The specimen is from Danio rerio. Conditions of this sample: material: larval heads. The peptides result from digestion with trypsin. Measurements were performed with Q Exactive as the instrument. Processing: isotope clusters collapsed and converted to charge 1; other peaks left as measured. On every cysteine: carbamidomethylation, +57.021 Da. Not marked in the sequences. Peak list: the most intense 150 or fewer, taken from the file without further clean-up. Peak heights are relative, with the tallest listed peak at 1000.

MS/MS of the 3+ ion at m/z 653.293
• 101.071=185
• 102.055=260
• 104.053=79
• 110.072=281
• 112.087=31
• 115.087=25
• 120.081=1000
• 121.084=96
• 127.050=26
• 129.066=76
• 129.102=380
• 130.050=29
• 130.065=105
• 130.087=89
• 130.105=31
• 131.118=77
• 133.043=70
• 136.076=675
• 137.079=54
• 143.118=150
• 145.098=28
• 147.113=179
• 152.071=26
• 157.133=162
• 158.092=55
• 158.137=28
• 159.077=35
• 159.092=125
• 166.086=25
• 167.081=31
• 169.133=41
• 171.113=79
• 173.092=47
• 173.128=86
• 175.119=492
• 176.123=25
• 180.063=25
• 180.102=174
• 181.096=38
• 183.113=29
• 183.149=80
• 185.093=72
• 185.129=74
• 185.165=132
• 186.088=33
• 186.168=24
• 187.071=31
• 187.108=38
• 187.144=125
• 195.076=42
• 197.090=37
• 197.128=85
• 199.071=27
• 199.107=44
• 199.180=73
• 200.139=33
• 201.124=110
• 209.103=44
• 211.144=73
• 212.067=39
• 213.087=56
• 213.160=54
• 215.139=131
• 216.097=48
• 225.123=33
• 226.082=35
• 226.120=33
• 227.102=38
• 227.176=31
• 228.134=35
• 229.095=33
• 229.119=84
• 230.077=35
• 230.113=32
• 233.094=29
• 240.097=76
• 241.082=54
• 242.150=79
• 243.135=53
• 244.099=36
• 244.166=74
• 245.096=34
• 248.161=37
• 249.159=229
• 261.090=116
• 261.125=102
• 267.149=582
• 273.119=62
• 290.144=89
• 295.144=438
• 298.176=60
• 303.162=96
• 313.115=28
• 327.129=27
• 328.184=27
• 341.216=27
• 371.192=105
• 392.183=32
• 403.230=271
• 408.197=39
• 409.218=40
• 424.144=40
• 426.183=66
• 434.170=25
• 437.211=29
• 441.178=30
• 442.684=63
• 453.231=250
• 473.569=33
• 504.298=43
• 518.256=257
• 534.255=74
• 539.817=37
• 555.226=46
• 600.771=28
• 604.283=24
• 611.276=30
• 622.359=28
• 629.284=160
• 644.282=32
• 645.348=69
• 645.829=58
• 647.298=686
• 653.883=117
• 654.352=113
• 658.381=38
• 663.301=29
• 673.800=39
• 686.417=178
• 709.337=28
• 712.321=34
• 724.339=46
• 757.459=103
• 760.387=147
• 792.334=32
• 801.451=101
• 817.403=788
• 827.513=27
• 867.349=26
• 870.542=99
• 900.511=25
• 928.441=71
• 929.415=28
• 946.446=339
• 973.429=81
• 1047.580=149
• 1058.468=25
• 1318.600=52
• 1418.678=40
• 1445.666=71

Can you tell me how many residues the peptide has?
Number of residues: 16.

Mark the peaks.
175.119 (y1 +R); 290.144 (y2 +D); 403.230 (y3 +L); 518.256 (y4 +D); 647.298 (y5 +E); 760.387 (y6 +I); 817.403 (y7 +G); 946.446 (y8 +E); 295.144 (b2 +FF); 426.183 (b3 +M); 555.226 (b4 +E); 158.092 (y1-NH3); 273.119 (y2-NH3); 629.284 (y5-H2O); 928.441 (y8-H2O); 929.415 (y8-NH3); 267.149 (a2); 143.118 (internal GI-CO); 159.077 (internal EG-CO); 171.113 (internal GI); 187.071 (internal EG); 201.124 (internal DL-CO); 215.139 (internal IE-CO); 216.097 (internal TN); 225.123 (internal IE-H2O); 229.119 (internal DL); 233.094 (internal ME-CO); 243.135 (internal IE); 261.090 (internal ME); 101.071 (Q immonium); 102.055 (E immonium); 104.053 (M immonium); 112.087 (R-NH3 immonium); 120.081 (F immonium); 121.084 (F immonium M+1); 176.123 (y1 M+1)

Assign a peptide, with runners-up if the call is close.
FFMETNNQEGIEDLDR [very strong, 99%]

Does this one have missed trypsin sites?
No missed sites.

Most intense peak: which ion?
Ion: F immonium. m/z: 120.081. Corresponds to the immonium ion of phenylalanine.

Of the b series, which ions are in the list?
b2, b3 and b4.

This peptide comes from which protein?
Actinodin2 (and2, A9JRX1), residues 67 to 82.